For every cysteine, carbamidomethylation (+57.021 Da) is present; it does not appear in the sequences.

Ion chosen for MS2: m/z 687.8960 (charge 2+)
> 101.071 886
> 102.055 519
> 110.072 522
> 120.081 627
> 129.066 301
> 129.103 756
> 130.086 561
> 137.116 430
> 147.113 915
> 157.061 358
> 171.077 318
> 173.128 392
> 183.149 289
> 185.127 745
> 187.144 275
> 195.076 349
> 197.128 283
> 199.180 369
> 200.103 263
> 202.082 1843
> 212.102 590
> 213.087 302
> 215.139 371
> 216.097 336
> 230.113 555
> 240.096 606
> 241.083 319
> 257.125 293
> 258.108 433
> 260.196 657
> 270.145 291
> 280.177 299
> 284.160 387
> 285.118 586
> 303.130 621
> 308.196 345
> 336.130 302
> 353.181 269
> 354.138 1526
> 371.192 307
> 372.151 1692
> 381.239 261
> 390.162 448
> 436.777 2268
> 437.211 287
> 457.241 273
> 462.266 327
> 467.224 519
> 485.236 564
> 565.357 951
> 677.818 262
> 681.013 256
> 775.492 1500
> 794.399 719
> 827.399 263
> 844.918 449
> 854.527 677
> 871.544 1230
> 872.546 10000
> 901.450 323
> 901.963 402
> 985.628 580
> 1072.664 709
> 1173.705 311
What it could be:
1) SNTSLPPLPFK(+8.01)R(+10.01) - 99%
Elemental formula: C50[13C]12H101N11[15N]6O17
Monoisotopic mass: 1373.7786 Da
Precursor mass error: -0.8 ppm
Matched intensity: 53%
Source protein: Proliferation marker protein Ki-67 (MKI67, P46013)
Position in protein: 2987-2998
Neutral mass: 1373.777 Da
Order not fixed by the main ion series: S1-N2, P7-L8, P9-K11
Ions assigned: [(120.08, "F immonium"), (185.13, "y1+"), (202.08, "b2+"), (216.10, "internal-NT"), (285.12, "b3-H2O+"), (303.13, "b3+"), (308.20, "internal-LPP"), (372.15, "b4-H2O+"), (381.24, "internal-PFK(+8.01)"), (390.16, "b4+"), (436.78, "y7++"), (485.24, "b5-H2O+"), (565.36, "y4+"), (775.49, "y6+"), (872.55, "y7+"), (985.63, "y8+"), (1072.66, "y9+"), (1173.71, "y10+")]

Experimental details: The origin of the sample is Homo sapiens. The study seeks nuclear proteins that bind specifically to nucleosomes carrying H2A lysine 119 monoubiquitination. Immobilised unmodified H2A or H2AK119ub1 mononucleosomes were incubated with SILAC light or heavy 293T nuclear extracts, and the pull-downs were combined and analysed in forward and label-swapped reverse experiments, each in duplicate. The sample: strain: HEK293T; material: nuclear extract pull-down; extract: mononucleosome pull-down, in-gel digest; bait: H2AK119ub1 mononucleosome and unmodified H2A mononucleosome mixed. Proteolytic enzyme: trypsin. Instrument: Q Exactive (fragmentation by HCD).